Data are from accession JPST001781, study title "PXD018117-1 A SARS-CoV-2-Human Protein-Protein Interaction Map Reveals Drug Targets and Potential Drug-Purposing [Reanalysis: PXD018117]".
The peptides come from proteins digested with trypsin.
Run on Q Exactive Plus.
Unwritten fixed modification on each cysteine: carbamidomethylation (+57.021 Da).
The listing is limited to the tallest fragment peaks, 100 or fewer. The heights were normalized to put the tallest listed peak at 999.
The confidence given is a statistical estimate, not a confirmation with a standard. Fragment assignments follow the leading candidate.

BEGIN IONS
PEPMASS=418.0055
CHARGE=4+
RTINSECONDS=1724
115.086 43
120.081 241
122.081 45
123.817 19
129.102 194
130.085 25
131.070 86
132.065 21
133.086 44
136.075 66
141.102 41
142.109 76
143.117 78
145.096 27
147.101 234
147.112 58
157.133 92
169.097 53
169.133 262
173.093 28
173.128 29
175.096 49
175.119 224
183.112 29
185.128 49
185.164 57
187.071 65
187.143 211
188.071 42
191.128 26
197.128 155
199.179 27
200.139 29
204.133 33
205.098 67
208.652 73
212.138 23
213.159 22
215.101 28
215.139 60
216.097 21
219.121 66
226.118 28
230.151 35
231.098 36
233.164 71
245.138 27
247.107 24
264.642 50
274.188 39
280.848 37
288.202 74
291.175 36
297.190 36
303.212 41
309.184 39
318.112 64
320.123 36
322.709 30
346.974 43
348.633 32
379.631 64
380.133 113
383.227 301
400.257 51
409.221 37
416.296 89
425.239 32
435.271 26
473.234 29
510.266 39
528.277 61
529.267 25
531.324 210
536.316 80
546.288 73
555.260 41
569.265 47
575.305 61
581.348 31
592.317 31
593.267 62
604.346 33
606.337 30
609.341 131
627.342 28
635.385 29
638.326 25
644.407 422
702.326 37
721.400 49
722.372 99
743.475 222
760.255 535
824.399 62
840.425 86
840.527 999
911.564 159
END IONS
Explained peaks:
mz,ion
175.119,y1
200.139,y3-NH3++
208.652,y3++
212.138,b2-H2O
230.151,b2
264.642,b5-H2O++
280.848,y7+++
303.212,y2
322.709,y5++
416.296,y3
425.239,internal PVID
528.277,b5-H2O
531.324,y4
546.288,b5
627.342,b6-H2O
644.407,y5
743.475,y6
840.527,y7
911.564,y8
Leading candidate: TKQSTVLAPVIDLKR (confidence 0.99)
PTMs: none; Matched intensity: 34%; Cleavages seen: 10 of 14; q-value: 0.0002; Observed mass: 1667.993 Da; Order not fixed by the main ion series: T1-K2, Q3-T5, V6-L7